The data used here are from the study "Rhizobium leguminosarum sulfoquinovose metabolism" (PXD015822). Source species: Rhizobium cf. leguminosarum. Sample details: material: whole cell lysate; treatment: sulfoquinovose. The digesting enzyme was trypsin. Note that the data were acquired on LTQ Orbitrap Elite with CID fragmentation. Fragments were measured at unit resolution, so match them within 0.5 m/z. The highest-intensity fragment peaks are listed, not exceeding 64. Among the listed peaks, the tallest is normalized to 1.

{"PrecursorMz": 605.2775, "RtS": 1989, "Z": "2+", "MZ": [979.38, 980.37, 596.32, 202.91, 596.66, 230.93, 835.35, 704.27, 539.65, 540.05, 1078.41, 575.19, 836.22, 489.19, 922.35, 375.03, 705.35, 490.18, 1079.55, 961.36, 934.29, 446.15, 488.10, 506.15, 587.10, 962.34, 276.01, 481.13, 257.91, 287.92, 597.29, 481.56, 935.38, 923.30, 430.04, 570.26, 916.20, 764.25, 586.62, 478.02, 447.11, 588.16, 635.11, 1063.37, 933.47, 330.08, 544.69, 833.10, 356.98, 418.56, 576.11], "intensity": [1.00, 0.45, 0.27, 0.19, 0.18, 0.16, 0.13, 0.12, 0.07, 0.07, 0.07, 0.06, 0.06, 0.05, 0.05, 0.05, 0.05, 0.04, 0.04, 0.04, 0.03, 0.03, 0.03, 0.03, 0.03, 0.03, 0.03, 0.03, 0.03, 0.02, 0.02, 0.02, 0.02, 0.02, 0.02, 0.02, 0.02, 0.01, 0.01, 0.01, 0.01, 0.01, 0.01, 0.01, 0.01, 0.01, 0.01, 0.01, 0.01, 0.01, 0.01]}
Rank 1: MVGSMEEAVEK 99%
Formula: C49H84N12O19S2 | Calculated mass: 1208.5417 Da | Cleavages seen: 9 of 10 | Peptide ends: one end was not made by the enzyme | Residues the ladder does not order: A8-V9
Marked peaks: 276.01 -> y2 +EK, 446.15 -> y4 +AV, 575.19 -> y5 +E, 704.27 -> y6 +E, 835.35 -> y7 +M, 922.35 -> y8 +S, 979.38 -> y9 +G, 1078.41 -> y10 +V, 539.65 -> y10²⁺, 230.93 -> b2 +MV, 375.03 -> b4 +GS, 506.15 -> b5 +M, 635.11 -> b6 +E, 764.25 -> b7 +E, 934.29 -> b9 +AV, 1063.37 -> b10 +E, 961.36 -> y9-H2O, 481.13 -> y9-H2O²⁺, 488.10 -> b5-H2O, 202.91 -> a2, 596.32 -> precursor-H2O²⁺, 447.11 -> y4 13C, 576.11 -> y5 13C, 705.35 -> y6 13C, 836.22 -> y7 13C, 923.30 -> y8 13C, 935.38 -> b9 13C, 980.37 -> y9 13C, 1079.55 -> y10 13C